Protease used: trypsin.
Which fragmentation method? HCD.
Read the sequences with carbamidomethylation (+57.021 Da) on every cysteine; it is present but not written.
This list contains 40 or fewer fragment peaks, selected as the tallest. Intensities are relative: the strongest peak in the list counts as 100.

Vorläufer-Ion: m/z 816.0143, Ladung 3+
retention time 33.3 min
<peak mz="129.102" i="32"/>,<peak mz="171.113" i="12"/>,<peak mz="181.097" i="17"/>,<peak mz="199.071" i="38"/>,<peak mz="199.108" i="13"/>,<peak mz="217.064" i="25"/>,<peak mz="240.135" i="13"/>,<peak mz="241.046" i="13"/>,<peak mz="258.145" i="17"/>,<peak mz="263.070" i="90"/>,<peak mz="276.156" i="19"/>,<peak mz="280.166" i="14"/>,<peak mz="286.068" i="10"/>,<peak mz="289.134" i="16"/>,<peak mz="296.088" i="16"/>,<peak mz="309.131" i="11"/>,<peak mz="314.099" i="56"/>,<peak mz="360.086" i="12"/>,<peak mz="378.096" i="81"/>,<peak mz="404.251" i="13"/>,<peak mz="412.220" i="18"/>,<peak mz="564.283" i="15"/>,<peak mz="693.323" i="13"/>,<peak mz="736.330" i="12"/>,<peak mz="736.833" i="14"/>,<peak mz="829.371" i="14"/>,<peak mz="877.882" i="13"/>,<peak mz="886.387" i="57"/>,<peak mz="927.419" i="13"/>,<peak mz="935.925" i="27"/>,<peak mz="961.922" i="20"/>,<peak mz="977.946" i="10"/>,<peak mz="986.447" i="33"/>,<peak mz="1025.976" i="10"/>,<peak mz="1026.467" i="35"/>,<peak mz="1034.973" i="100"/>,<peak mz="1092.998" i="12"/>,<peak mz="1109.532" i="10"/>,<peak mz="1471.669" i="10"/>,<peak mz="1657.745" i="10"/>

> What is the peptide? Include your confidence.
M(ox)DDPTVNWSNERYEECKEK (99%)

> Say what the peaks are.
{"276.156": "y2", "404.251": "y3", "564.283": "y4", "693.323": "y5", "736.330": "y11++", "1657.745": "y12", "829.371": "y12++", "886.387": "y13++", "935.925": "y14++", "986.447": "y15++", "1034.973": "y16++", "263.070": "b2", "378.096": "b3", "129.102": "y1-H2O", "258.145": "y2-H2O", "877.882": "y13-NH3++", "927.419": "y14-NH3++", "1025.976": "y16-H2O++", "1026.467": "y16-NH3++", "199.071": "b2-CH4SO", "314.099": "b3-CH4SO", "360.086": "b3-H2O", "171.113": "int(PT-CO)", "181.097": "int(PT-H2O)", "199.108": "int(PT)", "289.134": "int(CK)", "412.220": "int(PTVN)", "736.833": "y11++ iso1"}

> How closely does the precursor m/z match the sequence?
Referenced to the computed m/z of 816.0144, the error is -0.1 ppm.

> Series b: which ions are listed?
b2 and b3.

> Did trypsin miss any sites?
Missed cleavages: 2; C-terminal to R12 and K17.

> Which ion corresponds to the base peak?
m/z 1034.973: y16++, the last 16 residues (PTVNWSNERYEECKEK), charge 2+.